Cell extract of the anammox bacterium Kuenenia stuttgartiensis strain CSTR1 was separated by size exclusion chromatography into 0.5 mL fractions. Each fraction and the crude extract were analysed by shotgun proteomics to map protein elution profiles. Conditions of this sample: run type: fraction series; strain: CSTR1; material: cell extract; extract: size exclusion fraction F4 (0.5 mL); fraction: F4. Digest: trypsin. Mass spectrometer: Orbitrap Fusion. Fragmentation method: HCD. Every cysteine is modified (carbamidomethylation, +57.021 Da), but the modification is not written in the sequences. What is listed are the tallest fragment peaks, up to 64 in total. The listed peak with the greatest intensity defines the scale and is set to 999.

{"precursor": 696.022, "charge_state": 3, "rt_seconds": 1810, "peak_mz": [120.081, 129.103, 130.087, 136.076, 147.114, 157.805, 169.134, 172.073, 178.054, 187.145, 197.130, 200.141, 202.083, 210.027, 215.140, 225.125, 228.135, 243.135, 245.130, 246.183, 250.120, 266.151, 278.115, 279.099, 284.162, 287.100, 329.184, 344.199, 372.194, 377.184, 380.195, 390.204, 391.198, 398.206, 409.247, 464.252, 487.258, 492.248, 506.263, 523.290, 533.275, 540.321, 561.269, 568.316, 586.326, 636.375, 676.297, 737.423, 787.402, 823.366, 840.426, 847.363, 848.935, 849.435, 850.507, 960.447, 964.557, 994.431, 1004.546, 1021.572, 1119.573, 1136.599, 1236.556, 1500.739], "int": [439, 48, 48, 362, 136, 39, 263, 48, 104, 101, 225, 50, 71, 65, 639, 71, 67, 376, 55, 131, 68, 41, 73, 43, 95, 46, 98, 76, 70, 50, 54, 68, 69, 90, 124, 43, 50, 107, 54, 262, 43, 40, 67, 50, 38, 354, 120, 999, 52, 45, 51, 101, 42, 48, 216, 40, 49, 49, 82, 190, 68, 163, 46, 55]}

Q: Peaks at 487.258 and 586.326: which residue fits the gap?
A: The separation is 99.068, consistent with valine (V) at residue mass 99.068.

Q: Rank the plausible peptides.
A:
- EIFPVSNYDGNITLNYVK: high

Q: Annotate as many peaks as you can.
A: 120.081 = F immonium, 129.103 = y1-H2O, 130.087 = y1-NH3, 136.076 = Y immonium, 147.114 = y1, 169.134 = PV-CO internal, 172.073 = GN internal, 197.130 = PV internal, 200.141 = NI-CO internal, 202.083 = SN internal, 215.140 = a2, 225.125 = b2-H2O, 228.135 = NI internal, 243.135 = b2, 245.130 = FP internal, 246.183 = y2, 250.120 = NY-CO internal, 266.151 = PVS-H2O internal, 278.115 = NY internal, 279.099 = YD internal, 284.162 = PVS internal, 287.100 = DGN internal, 329.184 = NIT internal, 344.199 = FPV internal, 372.194 = b3-H2O, 377.184 = NYV internal, 390.204 = b3, 391.198 = LNY internal, 398.206 = PVSN internal, 409.247 = y3, 487.258 = b4, 492.248 = TLNY internal, 506.263 = y4-NH3, 523.290 = y4, 561.269 = PVSNY internal, 568.316 = b5-H2O, 586.326 = b5, 636.375 = y5, 676.297 = PVSNYD internal, 737.423 = y6, 787.402 = b7, 840.426 = y15-NH3²⁺, 848.935 = y15²⁺, 849.435 = y15²⁺ 13C, 850.507 = y7, 964.557 = y8, 1004.546 = y9-NH3, 1021.572 = y9, 1119.573 = y10-NH3, 1136.599 = y10, 1236.556 = b11, 1500.739 = y13

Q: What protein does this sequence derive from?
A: DNA-directed RNA polymerase subunit beta (rpoB, Q1Q128, Kuenenia stuttgartiensis), residues 50 to 67.

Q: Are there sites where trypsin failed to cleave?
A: No.

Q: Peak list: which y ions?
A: y1, y2, y3, y4, y5, y6, y7, y8, y9, y10, y13 and y15.

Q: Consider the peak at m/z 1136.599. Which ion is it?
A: m/z 1136.599 is identified as y10, representing the last 10 residues (DGNITLNYVK), charge 1+.